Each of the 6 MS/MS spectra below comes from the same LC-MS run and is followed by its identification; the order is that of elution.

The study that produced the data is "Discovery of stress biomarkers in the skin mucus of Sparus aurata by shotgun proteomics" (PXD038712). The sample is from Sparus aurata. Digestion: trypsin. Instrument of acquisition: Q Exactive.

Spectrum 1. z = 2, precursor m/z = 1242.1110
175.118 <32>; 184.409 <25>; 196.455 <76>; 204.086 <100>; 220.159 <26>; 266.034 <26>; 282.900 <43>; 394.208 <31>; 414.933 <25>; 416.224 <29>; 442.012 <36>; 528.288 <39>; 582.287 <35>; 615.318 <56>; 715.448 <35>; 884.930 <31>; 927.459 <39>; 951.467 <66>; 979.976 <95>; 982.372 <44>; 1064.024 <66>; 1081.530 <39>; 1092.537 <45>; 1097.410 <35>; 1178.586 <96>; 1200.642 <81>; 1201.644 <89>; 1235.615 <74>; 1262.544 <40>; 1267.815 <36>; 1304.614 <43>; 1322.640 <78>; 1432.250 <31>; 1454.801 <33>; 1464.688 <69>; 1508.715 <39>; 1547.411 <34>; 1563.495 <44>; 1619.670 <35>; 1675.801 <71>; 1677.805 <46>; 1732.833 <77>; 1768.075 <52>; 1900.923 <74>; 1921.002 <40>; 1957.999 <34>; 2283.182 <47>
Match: GELGPAGPAGPAGQSGPPGPSGASGPAGAR selected as M+1
Estimated probability: 0.90
Peak assignments: 175.118 -> y1, 528.288 -> y6, 615.318 -> y7, 927.459 -> y11, 1081.530 -> y13, 1178.586 -> y14, 1235.615 -> y15, 1322.640 -> y16, 1675.801 -> y20, 1732.833 -> y21, 1900.923 -> y23, 582.287 -> b7, 1304.614 -> b16, 394.208 -> internal PAGPA

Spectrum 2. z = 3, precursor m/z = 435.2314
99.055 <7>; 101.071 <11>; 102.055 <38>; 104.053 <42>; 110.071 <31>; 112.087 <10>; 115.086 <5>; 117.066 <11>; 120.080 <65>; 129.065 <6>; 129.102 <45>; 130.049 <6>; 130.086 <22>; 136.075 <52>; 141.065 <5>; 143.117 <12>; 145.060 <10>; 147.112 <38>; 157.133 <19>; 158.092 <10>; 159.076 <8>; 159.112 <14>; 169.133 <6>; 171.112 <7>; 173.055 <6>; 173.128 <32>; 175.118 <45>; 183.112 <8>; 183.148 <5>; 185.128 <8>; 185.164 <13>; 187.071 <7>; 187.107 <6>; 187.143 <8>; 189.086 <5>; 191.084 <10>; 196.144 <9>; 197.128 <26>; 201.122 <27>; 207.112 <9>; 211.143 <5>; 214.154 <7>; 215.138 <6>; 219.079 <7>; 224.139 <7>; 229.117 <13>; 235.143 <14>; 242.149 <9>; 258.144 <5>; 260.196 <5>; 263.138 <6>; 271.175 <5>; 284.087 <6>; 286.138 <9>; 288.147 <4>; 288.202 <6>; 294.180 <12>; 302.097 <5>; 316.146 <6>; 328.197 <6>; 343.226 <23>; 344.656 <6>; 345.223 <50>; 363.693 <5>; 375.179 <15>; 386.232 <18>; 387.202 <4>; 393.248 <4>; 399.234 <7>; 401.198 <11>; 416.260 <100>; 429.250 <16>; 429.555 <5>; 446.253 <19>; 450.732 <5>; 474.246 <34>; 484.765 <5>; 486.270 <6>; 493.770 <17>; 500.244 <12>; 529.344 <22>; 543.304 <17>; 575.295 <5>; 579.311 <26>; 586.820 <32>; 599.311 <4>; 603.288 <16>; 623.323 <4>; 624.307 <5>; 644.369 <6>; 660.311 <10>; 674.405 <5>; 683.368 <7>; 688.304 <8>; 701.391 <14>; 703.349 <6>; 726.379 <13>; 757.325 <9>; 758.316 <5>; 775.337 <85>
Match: RMSVEGDIAGLR
Estimated probability: 0.99
Peak assignments: 175.118 -> y1, 288.202 -> y2, 345.223 -> y3, 416.260 -> y4, 529.344 -> y5, 644.369 -> y6, 701.391 -> y7, 288.147 -> b2, 375.179 -> b3, 474.246 -> b4, 603.288 -> b5, 660.311 -> b6, 775.337 -> b7, 158.092 -> y1-NH3, 271.175 -> y2-NH3, 328.197 -> y3-NH3, 399.234 -> y4-NH3, 757.325 -> b7-H2O, 758.316 -> b7-NH3, 446.253 -> a4, 575.295 -> a5, 429.555 -> precursor-NH3+++, 242.149 -> internal IAG, 284.087 -> internal EGD-H2O, 286.138 -> internal VEG, 302.097 -> internal EGD, 102.055 -> imm(E), 104.053 -> imm(M), 112.087 -> imm(R-NH3)

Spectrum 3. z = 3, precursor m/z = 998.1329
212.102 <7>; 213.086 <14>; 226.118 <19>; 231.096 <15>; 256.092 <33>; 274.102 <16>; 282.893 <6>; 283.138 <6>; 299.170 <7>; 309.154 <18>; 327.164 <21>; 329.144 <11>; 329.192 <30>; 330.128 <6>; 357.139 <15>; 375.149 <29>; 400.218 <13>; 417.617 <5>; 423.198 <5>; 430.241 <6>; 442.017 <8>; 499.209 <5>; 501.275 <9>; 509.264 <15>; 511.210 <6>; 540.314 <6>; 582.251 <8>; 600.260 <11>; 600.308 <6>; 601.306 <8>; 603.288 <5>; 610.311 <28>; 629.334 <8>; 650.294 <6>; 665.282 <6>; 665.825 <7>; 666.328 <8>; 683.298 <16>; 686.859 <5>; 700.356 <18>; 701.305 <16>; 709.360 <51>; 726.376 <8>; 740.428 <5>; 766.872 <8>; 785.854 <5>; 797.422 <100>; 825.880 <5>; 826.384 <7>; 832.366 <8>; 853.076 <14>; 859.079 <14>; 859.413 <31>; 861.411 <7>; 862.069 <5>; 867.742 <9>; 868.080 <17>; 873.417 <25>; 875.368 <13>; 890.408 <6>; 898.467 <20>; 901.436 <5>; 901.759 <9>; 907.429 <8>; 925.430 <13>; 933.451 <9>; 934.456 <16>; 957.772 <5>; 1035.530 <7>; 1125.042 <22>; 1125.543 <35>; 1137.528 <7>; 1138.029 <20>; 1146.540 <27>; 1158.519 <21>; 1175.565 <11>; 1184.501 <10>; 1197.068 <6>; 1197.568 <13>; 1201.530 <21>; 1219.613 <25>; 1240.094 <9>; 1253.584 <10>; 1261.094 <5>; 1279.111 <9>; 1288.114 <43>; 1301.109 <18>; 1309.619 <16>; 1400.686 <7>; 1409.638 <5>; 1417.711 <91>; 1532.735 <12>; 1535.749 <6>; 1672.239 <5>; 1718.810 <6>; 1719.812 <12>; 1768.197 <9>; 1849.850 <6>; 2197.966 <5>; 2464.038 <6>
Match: GSETPGATPSTR(cit)MWDPTPSHTPAGAATPGR
Estimated probability: 0.90
Peak assignments: 329.192 -> y3, 430.241 -> y4, 501.275 -> y5, 629.334 -> y7, 797.422 -> y9, 898.467 -> y10, 1035.530 -> y11, 1219.613 -> y13, 610.311 -> y13++, 1417.711 -> y15, 709.360 -> y15++, 1532.735 -> y16, 766.872 -> y16++, 1718.810 -> y17, 1849.850 -> y18, 925.430 -> y18++, 1146.540 -> y22++, 1197.068 -> y23++, 1261.094 -> y25++, 1309.619 -> y26++, 274.102 -> b3, 375.149 -> b4, 600.260 -> b7, 701.305 -> b8, 1409.638 -> b29++, 509.264 -> y11-H2O++, 601.306 -> y13-H2O++, 1400.686 -> y15-NH3, 700.356 -> y15-H2O++, 1137.528 -> y22-H2O++, 1301.109 -> y26-NH3++, 256.092 -> b3-H2O, 357.139 -> b4-H2O, 511.210 -> b6-H2O, 582.251 -> b7-H2O, 683.298 -> b8-H2O, 213.086 -> internal DP, 226.118 -> internal PGA, 231.096 -> internal ET, 327.164 -> internal TPGA, 423.198 -> internal TPSH, 1197.568 -> y23++ isotope, 1719.812 -> y17 isotope

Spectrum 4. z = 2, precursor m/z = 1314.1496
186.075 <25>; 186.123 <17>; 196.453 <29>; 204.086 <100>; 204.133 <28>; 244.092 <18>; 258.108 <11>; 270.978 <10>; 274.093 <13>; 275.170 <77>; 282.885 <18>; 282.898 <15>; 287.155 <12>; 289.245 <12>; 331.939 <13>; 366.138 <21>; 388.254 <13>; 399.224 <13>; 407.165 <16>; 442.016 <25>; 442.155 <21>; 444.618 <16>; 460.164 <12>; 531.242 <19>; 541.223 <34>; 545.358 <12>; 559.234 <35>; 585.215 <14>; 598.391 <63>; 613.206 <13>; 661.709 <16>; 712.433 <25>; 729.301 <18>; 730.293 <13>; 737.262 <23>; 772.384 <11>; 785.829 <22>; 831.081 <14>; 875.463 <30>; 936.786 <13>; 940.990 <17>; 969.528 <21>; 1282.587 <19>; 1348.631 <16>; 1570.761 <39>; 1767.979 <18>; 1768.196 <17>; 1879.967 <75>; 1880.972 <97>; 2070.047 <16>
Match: ESENVSTPLVEQSQEEQNPLIAGK selected as M+1
Estimated probability: 0.90
Peak assignments: 204.133 -> y2, 275.170 -> y3, 388.254 -> y4, 598.391 -> y6, 712.433 -> y7, 969.528 -> y9, 1570.761 -> y14, 1879.967 -> y17, 460.164 -> b4, 559.234 -> b5, 186.123 -> y2-H2O, 442.155 -> b4-H2O, 541.223 -> b5-H2O, 729.301 -> b7-H2O, 730.293 -> b7-NH3, 531.242 -> a5, 399.224 -> internal STPL, 1880.972 -> y17 isotope

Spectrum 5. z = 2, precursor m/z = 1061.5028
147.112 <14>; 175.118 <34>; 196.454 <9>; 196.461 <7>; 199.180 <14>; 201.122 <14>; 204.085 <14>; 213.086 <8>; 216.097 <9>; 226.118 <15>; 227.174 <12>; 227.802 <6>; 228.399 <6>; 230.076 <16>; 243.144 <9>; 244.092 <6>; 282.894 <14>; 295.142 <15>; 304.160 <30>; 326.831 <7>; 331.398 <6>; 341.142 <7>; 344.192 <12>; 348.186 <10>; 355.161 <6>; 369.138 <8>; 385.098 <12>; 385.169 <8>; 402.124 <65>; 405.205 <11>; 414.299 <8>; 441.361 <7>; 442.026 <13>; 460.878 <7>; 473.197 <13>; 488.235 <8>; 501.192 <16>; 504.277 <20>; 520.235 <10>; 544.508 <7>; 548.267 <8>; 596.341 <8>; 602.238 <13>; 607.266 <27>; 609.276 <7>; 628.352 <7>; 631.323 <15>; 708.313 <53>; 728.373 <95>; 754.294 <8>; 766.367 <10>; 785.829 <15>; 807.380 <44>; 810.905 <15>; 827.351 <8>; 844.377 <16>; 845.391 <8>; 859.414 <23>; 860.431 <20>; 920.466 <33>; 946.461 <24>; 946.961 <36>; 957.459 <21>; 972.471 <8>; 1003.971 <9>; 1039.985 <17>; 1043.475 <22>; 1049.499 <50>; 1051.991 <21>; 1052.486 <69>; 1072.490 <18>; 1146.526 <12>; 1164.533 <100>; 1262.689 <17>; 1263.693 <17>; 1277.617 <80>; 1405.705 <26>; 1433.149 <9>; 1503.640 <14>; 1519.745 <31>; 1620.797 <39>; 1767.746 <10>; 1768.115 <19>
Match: NDGDVTNKIDEIVTSSEER selected as M+1
Estimated probability: 0.99
Peak assignments: 175.118 -> y1, 304.160 -> y2, 520.235 -> y4, 607.266 -> y5, 708.313 -> y6, 807.380 -> y7, 920.466 -> y8, 1049.499 -> y9, 1164.533 -> y10, 1277.617 -> y11, 1405.705 -> y12, 1519.745 -> y13, 1620.797 -> y14, 810.905 -> y14++, 860.431 -> y15++, 946.461 -> y17++, 1003.971 -> y18++, 230.076 -> b2, 402.124 -> b4, 501.192 -> b5, 602.238 -> b6, 844.377 -> b8, 957.459 -> b9, 1072.490 -> b10, 1146.526 -> y10-H2O, 385.098 -> b4-NH3, 827.351 -> b8-NH3, 473.197 -> a5, 1051.991 -> precursor-H2O++, 1052.486 -> precursor-NH3++, 201.122 -> internal VT, 216.097 -> internal TN, 243.144 -> internal NK, 344.192 -> internal TNK, 946.961 -> y17++ isotope

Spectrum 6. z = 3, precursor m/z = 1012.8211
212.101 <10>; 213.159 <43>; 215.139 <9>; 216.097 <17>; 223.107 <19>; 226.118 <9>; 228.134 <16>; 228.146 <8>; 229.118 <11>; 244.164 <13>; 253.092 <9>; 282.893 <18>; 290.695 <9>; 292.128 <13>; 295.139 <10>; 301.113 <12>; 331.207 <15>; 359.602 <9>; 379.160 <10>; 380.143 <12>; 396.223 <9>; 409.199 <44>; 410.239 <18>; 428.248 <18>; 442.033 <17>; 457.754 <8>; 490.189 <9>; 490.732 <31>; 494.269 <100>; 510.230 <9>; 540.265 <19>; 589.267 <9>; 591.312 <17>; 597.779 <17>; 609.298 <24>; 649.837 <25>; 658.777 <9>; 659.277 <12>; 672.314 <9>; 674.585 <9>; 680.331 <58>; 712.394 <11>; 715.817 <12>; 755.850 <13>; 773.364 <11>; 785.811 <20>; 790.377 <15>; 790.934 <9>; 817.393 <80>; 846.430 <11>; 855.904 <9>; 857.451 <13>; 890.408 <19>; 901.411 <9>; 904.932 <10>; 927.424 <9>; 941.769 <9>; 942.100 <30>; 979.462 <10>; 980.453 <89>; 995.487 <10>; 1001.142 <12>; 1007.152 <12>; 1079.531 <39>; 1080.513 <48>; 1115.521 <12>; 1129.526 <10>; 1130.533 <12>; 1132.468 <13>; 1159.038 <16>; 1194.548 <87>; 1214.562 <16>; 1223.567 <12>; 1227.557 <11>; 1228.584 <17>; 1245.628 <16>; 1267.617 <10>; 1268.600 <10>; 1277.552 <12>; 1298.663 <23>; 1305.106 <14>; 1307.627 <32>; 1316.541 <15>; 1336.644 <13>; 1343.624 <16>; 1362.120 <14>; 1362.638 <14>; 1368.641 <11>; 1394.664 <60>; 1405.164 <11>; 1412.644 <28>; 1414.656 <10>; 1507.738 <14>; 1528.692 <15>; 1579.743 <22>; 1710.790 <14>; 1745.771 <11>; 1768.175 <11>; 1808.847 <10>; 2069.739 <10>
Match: VITNYQSAHDVDAN(deam)LSIDVYHADYGVR
Estimated probability: 0.95
Peak assignments: 331.207 -> y3, 494.269 -> y4, 609.298 -> y5, 680.331 -> y6, 817.393 -> y7, 409.199 -> y7++, 980.453 -> y8, 490.732 -> y8++, 1079.531 -> y9, 540.265 -> y9++, 1194.548 -> y10, 597.779 -> y10++, 1307.627 -> y11, 1394.664 -> y12, 1507.738 -> y13, 1808.847 -> y16, 904.932 -> y16++, 1080.513 -> y19++, 1223.567 -> y22++, 1305.106 -> y23++, 1362.120 -> y24++, 1412.644 -> y25++, 942.100 -> y25+++, 213.159 -> b2, 428.248 -> b4, 591.312 -> b5, 1129.526 -> b10, 1228.584 -> b11, 1343.624 -> b12, 672.314 -> b12++, 1414.656 -> b13, 979.462 -> b18++, 1214.562 -> b22++, 589.267 -> y10-NH3++, 410.239 -> b4-H2O, 1007.152 -> precursor-NH3+++, 215.139 -> internal IT, 216.097 -> internal TN, 229.118 -> internal N(deam)L, 253.092 -> internal HD, 292.128 -> internal YQ, 379.160 -> internal TNY, 1130.533 -> b10 isotope